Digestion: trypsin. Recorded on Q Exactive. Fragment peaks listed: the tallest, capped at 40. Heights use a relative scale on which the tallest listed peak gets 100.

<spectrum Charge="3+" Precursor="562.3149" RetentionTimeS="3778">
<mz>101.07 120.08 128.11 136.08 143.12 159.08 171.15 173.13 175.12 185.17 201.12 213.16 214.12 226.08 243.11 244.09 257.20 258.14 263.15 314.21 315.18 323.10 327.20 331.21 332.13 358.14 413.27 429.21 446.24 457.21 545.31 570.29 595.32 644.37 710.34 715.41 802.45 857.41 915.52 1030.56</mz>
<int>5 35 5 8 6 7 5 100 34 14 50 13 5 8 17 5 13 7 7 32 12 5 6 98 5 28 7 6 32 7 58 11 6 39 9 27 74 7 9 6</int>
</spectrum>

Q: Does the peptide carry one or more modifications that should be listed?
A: No, none.

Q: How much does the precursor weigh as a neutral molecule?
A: The m/z less the proton mass (1.00728), all multiplied by 3, is 1683.923 Da.

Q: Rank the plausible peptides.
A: SILVNQDISAVVDGVR
Match confidence: 99%

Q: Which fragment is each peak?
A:
- 101.07: imm. Q
- 159.08: int(SA)
- 173.13: a2
- 175.12: y1
- 185.17: int(LV-CO)
- 201.12: b2
- 213.16: int(LV)
- 214.12: int(VN)
- 243.11: int(NQ)
- 244.09: int(QD)
- 258.14: int(SAV)
- 314.21: b3
- 327.20: int(LVN)
- 331.21: y3
- 358.14: int(NQD)
- 413.27: b4
- 429.21: y4-NH3
- 446.24: y4
- 457.21: int(VNQD)
- 545.31: y5
- 644.37: y6
- 715.41: y7
- 802.45: y8
- 1030.56: y10